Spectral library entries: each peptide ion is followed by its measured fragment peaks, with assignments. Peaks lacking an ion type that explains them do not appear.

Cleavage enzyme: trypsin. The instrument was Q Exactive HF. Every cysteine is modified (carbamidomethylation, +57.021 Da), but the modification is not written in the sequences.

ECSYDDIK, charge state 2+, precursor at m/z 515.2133
129.102 304 y1-18
130.087 256 y1-17
133.043 97 Imm-C(cam)
136.076 279 Imm-Y
147.113 606 y1
220.074 33 internal-CS-28
223.108 317 internal-SY-28
231.062 32 internal-DD
242.186 86 y2-18
248.071 29 internal-CS
251.103 168 internal-SY
260.197 721 y2
262.085 45 a2
272.070 374 b2-18
279.098 39 internal-YD
290.081 99 b2
359.104 163 b3-18
366.129 104 internal-SYD
375.224 186 y3
394.124 199 internal-YDD
450.691 43 y7^2
472.238 36 y4-18
481.157 376 internal-SYDD
490.251 461 y4
653.314 354 y5
722.332 47 y6-18
740.347 999 y6
900.378 80 y7
ID confidence: 99%

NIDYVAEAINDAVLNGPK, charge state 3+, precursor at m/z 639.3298
129.102 219 y1-18
136.076 999 Imm-Y
147.113 162 y1
157.134 194 internal-AI-28
185.129 203 internal-AI
200.139 762 a2
201.087 122 internal-AE
228.135 378 b2
230.078 145 internal-ND
244.166 331 y2
279.097 230 internal-DY
301.115 209 internal-NDA
343.163 335 b3
400.186 157 internal-NDAV
506.224 137 b4
528.314 432 y5
605.294 245 b5
627.381 237 y6
676.332 198 b6
698.422 432 y7
788.355 131 b7-17
805.367 175 b7
813.447 575 y8
876.420 170 b8
910.469 164 y9-17
927.492 560 y9
ID confidence: 99%

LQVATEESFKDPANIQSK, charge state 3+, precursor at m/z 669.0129
120.081 288 Imm-F
129.102 537 y1-18
130.087 91 y1-17
147.113 155 y1
171.113 78 internal-VA
200.140 98 internal-QV-28
214.156 74 a2
216.135 69 y2-18
225.123 282 b2-17
228.135 71 internal-QV
231.098 69 internal-TE
234.145 226 y2
242.150 999 b2
341.219 92 b3
344.193 101 y3-18
345.174 112 y3-17
362.204 134 y3
475.290 91 y4
589.329 74 y5
617.828 76 y11^2
682.346 86 y12^2
746.869 76 y13^2
757.422 650 y7
797.396 183 y14^2
824.402 64 y15-17^2
832.913 313 y15^2
872.454 272 y8
873.931 67 y16-17^2
882.447 390 y16^2
1000.540 151 y9
1147.615 121 y10
ID confidence: 99%

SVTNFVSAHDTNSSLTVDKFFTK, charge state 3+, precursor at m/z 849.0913
120.081 131 Imm-F
129.103 131 y1-18
130.086 60 y1-17
147.113 136 y1
159.113 999 a2
173.128 88 internal-VT-28
187.107 455 b2
201.123 57 internal-VT
216.097 224 internal-TN
244.130 73 internal-DK
248.161 89 y2
262.117 83 internal-NF
270.143 71 b3-18
288.157 90 b3
363.166 121 internal-TNF
395.228 143 y3
402.193 75 b4
493.269 61 y8^2
531.254 43 b5-18
532.245 44 b5-17
542.296 127 y4
549.267 89 b5
670.394 120 y5
753.378 48 y20^3
785.412 179 y6
861.434 67 y15-18^2
870.435 145 y15^2
884.487 111 y7
905.949 79 y16^2
940.964 70 y17-17^2
949.467 317 y17^2
985.529 263 y8
990.487 68 y18-17^2
999.002 205 y18^2
1072.541 125 y19^2
1098.606 66 y9
1129.542 71 y20^2
1171.090 51 y21-18^2
1171.574 79 y21-17^2
1180.085 179 y21^2
1185.629 70 y10
1487.781 70 y13
1585.762 46 y14-17
ID confidence: 99%

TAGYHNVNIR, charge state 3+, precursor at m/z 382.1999
129.066 33 internal-AG
136.076 341 Imm-Y
145.097 999 a2
158.093 41 y1-17
173.092 197 b2
175.119 216 y1
186.125 31 internal-NV-28
214.120 46 internal-NV
252.108 84 internal-HN
273.133 36 internal-YH-28
288.204 36 y2
301.130 75 internal-YH
358.150 147 internal-GYH
368.198 97 y6-17^2
376.711 779 y6^2
402.247 141 y3
429.196 35 b8^2
458.243 93 y7^2
478.241 44 y8-17^2
486.755 253 y8^2
501.312 267 y4
513.762 43 y9-17^2
522.273 235 y9^2
598.334 95 y5-17
615.357 854 y5
752.416 318 y6
ID confidence: 99%